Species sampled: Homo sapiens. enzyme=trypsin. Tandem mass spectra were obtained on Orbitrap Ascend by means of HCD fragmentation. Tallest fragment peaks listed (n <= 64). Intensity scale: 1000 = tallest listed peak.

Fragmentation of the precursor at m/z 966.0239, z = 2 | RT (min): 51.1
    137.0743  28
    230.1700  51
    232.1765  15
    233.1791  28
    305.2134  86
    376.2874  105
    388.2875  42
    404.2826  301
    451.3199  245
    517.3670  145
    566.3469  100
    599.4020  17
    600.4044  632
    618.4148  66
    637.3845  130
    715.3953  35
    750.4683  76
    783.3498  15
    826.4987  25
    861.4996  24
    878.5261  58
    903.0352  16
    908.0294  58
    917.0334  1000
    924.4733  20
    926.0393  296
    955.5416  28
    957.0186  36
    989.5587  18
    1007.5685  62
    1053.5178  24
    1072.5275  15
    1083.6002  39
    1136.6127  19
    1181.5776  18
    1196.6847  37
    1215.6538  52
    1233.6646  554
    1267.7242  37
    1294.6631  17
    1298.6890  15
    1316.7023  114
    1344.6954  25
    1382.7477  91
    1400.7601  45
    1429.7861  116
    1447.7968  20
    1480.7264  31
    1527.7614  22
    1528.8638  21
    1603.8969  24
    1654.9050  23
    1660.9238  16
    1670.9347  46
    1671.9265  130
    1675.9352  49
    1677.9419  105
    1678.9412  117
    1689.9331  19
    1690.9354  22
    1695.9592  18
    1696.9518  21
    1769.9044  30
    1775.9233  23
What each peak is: y1 451.3199; y2 566.3469; y3 637.3845; y4 750.4683; y5 878.5261; y6 1007.5685; y7 1136.6127; y8 1233.6646; y10 1527.7614; b1 404.2826; b2 517.3670; b5 924.4733; b6 1053.5178; b7 1181.5776; b8 1294.6631; b10 1480.7264; y5-NH3 861.4996; y6-H2O 989.5587; y8-H2O 1215.6538; y9-H3PO4 1316.7023; y10-H3PO4 1429.7861; y10-H3PO4++ 715.3953; b3-H3PO4 600.4044; b5-H3PO4 826.4987; b6-H3PO4 955.5416; b7-H3PO4 1083.6002; b8-H3PO4 1196.6847; b9-H3PO4 1267.7242; b10-H3PO4 1382.7477; a1 376.2874; parent-H3PO4++ 917.0334; parent-H2O++ 957.0186; intact tag 305.2134
Suggested sequence: (tmtpro)-VLT(ph)PEEQLADK(tmtpro) - high, 99%
Modified residues: a TMTpro tag on the N-terminus, phosphorylation on T3 and a TMTpro tag on K11 | Elemental formula: C70[13C]14H142N15[15N]4O29P | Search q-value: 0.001 | Protein: Eukaryotic translation initiation factor 3 subunit J (EIF3J, O75822) | Measured neutral mass: 1930.033 Da | Residues whose order the peaks leave open: none